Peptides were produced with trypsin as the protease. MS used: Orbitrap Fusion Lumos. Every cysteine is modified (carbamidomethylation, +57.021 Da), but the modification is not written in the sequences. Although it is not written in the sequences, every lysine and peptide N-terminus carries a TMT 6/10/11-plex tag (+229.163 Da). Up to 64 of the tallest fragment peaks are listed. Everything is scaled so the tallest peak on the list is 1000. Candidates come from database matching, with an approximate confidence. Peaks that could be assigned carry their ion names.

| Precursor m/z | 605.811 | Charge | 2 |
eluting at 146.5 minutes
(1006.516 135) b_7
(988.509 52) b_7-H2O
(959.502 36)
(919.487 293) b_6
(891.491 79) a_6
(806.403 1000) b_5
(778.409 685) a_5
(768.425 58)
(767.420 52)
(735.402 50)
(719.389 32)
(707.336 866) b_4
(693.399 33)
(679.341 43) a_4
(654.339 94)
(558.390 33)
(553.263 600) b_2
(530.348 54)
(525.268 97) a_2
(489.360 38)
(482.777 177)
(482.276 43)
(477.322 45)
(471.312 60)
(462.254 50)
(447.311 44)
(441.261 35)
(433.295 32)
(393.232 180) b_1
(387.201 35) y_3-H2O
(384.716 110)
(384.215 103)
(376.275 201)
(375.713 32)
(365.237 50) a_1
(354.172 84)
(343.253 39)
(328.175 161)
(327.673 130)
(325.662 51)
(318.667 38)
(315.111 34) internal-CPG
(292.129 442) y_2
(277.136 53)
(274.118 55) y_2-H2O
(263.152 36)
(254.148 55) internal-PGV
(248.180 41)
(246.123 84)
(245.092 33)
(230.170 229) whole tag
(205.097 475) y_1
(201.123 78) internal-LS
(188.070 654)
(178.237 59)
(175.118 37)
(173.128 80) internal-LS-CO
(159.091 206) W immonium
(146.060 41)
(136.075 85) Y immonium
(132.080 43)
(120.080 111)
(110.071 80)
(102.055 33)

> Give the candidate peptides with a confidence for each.
YCPGVLSW - almost certain, 99%